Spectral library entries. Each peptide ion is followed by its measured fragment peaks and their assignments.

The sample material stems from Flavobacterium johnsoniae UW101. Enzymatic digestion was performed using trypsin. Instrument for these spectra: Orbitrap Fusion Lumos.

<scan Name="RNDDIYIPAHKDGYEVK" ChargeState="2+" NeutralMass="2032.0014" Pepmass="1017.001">
<x>890.432 501.203 862.437 777.349 1143.571 386.176 1195.578 1058.518 710.331 595.305 1030.526 898.400 1438.694 997.466 838.425 1167.584 749.353 484.176 1125.558 614.287 246.180 434.249 692.320 760.321 845.409 306.155 769.360 873.406 829.378 975.484 730.312 1008.489 894.915 1324.672 1212.604 429.218 1046.522 350.134 266.159 357.212 741.364 776.366 816.399 664.328 969.468 662.341 1323.669 531.265 593.249 943.951 748.366 720.355 894.417 732.326 1421.690 872.419 601.270 465.159 880.393 538.283 1289.618 815.895 375.220 1152.586</x>
<I>999 880 805 642 507 380 352 349 265 258 251 251 232 228 185 179 173 152 149 143 133 126 126 125 123 120 119 115 114 111 109 105 103 99 97 93 92 91 87 86 83 80 79 74 74 73 71 71 70 69 67 66 64 63 62 61 61 58 55 55 54 53 52 49</I>
<annotation>"b7" "b4" "a7" "b6" "y10" "b3" "b10" "b9" "y6" "y5" "a9" "" "b12" "" "y7" "a10" "a6" "b4-NH3" "y10-H2O" "b5" "y2" "int(PAHK)" "y6-H2O" "b6-NH3" "" "int(PAH)" "" "b7-NH3" "" "y8" "" "prec-NH3²⁺" "b15²⁺ M+1" "b11 M+1" "" "" "y9" "int(GYE)" "int(HK)" "y3-H2O" "" "" "" "" "b8-H2O" "b11²⁺" "b11" "" "" "b16²⁺" "b13²⁺" "" "b15²⁺" "" "" "b7-H2O" "" "int(DGYE)" "" "y4" "" "" "y3" ""</annotation>
</scan>
Assignment confidence: 99%

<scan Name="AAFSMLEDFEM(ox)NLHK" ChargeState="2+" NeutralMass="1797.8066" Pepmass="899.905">
<x>284.171 1114.510 359.170 266.160 235.107 870.444 985.470 1227.594 290.149 377.180 343.142 934.440 1049.464 1096.500 1178.507 219.079 217.135 594.333 288.133 348.136 245.128 328.164 787.372 1445.675 1292.602 272.105 191.084 432.223 723.370 1359.643 243.133 306.144 511.294 332.161 1273.573 365.191 217.096 147.112 207.112 445.242 1291.595 358.158 414.211 1446.649 181.097 178.221 251.149 419.172 385.187 156.076 640.179 576.233 291.681 272.140 520.326 280.535 297.464 207.443 238.795 153.525 160.290</x>
<I>999 966 856 658 644 626 611 524 519 497 493 413 390 368 355 352 346 341 335 330 315 306 279 260 255 250 250 247 246 241 240 238 233 227 215 214 204 198 190 188 186 182 180 173 164 162 157 156 156 149 146 145 141 134 129 127 125 122 112 108 102</I>
<annotation>"y2" "y9-CH4SO" "b4-H2O" "y2-H2O" "" "y7-CH4SO" "y8-CH4SO" "y10-CH4SO" "b3" "b4" "" "y7" "y8" "" "y9" "" "" "y5-CH4SO" "int(AFS-H2O)" "" "" "" "y6" "y12-CH4SO" "y10 M+1" "" "" "" "y6-CH4SO" "" "" "int(AFS)" "y4" "int(SML)" "y10-H2O" "int(NLH)" "" "y1" "" "" "y10" "int(LED)" "" "" "" "" "" "" "" "" "" "" "" "b3-H2O" "" "" "" "" "" "" ""</annotation>
</scan>
Assignment confidence: 99%

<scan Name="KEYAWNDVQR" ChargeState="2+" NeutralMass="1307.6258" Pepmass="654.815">
<x>129.101 1052.481 147.112 1051.485 175.118 818.390 240.133 1180.530 954.398 136.075 201.122 402.244 130.085 819.363 888.429 120.080 952.473 226.117 420.209 889.416 244.128 883.355 817.390 1106.954 217.081 517.668 829.277 218.149 260.195 141.102 185.164 559.286 173.127 175.085 189.227 890.404 671.870 219.149 416.538 225.098 631.307 425.638 671.049 242.693 165.103 246.361 159.174 150.160 192.522 191.157 273.067 198.437 139.546 160.956 152.912 128.617 135.244 127.550 118.437 131.151</x>
<I>999 440 409 379 371 316 300 280 235 234 230 229 214 209 194 188 177 169 169 167 157 155 147 137 137 136 136 134 133 132 132 131 129 127 125 123 121 120 119 118 117 115 115 111 103 103 102 101 100 99 98 98 92 90 89 88 87 81 73 72</I>
<annotation>"" "y8 M+1" "" "y8" "y1" "" "b2-H2O" "y9" "" "imm(Y)" "" "y3" "" "" "y7" "" "" "" "" "" "" "" "y6" "" "" "" "" "" "" "" "" "" "" "" "" "" "" "" "" "" "y5" "" "" "" "" "" "" "" "" "" "" "" "" "" "" "" "" "" "" ""</annotation>
</scan>
Assignment confidence: 99%

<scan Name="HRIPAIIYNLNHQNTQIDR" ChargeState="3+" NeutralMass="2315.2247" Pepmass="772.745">
<x>175.118 688.422 874.431 1011.494 746.375 801.506 1125.528 767.404 1163.689 277.139 344.714 482.789 178.209 294.167 401.256 1108.504 1079.601 767.067 1306.720 858.410 1305.730 506.250 575.338 539.808 648.890 228.477 296.607 213.590 319.145 262.138 282.181 243.334</x>
<I>999 832 751 627 568 505 468 417 415 372 335 335 332 322 286 272 270 268 255 253 245 243 240 238 213 210 202 180 176 176 173 171</I>
<annotation>"y1" "b6" "y7" "y8" "y6" "b7" "y9" "prec-NH3³⁺ M+1" "" "b2-NH3" "b6²⁺" "b8²⁺" "" "b2" "b7²⁺" "y9-NH3" "" "prec-NH3³⁺" "" "" "b11" "y8²⁺" "b5" "b9²⁺" "" "" "" "" "" "" "int(IPA)" ""</annotation>
</scan>
Assignment confidence: 99%

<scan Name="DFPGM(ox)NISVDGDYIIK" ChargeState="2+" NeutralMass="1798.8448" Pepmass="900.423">
<x>255.132 485.237 1009.515 614.280 882.492 881.494 156.076 402.200 227.138 269.159 235.106 175.118 503.248 147.112 708.386 416.158 260.195 378.164 536.342 632.291 302.116 529.241 594.301 864.469 499.249 373.278 399.199 282.123 1122.596 501.246 467.228 612.313 523.265 823.416 541.274 646.319 249.122 183.148 456.173 1236.643 352.160 883.478 381.189 380.191 452.228 1473.748 637.241 737.876 593.630 155.080 381.157 451.148 215.138 599.240 180.100 801.529 212.225 233.127 147.875 248.909 163.077 174.425</x>
<I>999 961 770 757 716 705 656 581 521 507 386 343 339 305 293 288 286 278 272 259 246 243 237 236 234 231 225 222 206 203 188 176 174 170 158 157 151 147 146 143 138 137 137 127 126 120 118 117 115 111 108 108 107 107 106 105 100 99 93 87 87 83</I>
<annotation>"" "" "y9" "" "" "" "" "" "" "" "a2" "" "" "y1" "y6" "" "y2" "" "y4" "" "" "" "" "" "" "y3" "" "" "y10" "" "" "" "" "y7" "" "" "" "" "" "y11" "" "" "" "" "" "y14-CH4SO" "" "" "" "" "" "" "" "" "" "" "" "" "" "" "" ""</annotation>
</scan>
Assignment confidence: 99%